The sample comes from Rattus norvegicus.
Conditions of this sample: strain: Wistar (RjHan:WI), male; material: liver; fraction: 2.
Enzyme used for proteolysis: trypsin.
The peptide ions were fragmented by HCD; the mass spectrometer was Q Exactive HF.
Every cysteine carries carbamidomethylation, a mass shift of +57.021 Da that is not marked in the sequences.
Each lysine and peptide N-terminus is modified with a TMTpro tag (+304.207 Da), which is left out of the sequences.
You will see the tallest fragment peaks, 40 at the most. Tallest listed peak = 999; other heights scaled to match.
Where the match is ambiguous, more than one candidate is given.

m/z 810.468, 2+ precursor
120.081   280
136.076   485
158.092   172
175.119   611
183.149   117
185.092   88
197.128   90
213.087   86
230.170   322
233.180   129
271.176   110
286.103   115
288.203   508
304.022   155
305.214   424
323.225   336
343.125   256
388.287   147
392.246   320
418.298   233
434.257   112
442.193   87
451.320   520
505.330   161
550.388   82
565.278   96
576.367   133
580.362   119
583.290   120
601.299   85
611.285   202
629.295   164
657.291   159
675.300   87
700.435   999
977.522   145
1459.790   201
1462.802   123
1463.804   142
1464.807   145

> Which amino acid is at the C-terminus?
That is arginine (R).

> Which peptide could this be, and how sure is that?
SLATAGDGLIELR [confident]

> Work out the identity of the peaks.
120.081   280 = none
136.076   485 = none
158.092   172 = y1-NH3
175.119   611 = y1
183.149   117 = none
185.092   88 = none
197.128   90 = none
213.087   86 = none
230.170   322 = none
233.180   129 = none
271.176   110 = y2-NH3
286.103   115 = none
288.203   508 = y2
304.022   155 = none
305.214   424 = cleaved tag
323.225   336 = none
343.125   256 = none
388.287   147 = none
392.246   320 = b1
418.298   233 = none
434.257   112 = none
442.193   87 = none
451.320   520 = none
505.330   161 = b2
550.388   82 = none
565.278   96 = none
576.367   133 = b3
580.362   119 = none
583.290   120 = none
601.299   85 = none
611.285   202 = none
629.295   164 = none
657.291   159 = none
675.300   87 = none
700.435   999 = y6
977.522   145 = b8
1459.790   201 = none
1462.802   123 = none
1463.804   142 = none
1464.807   145 = none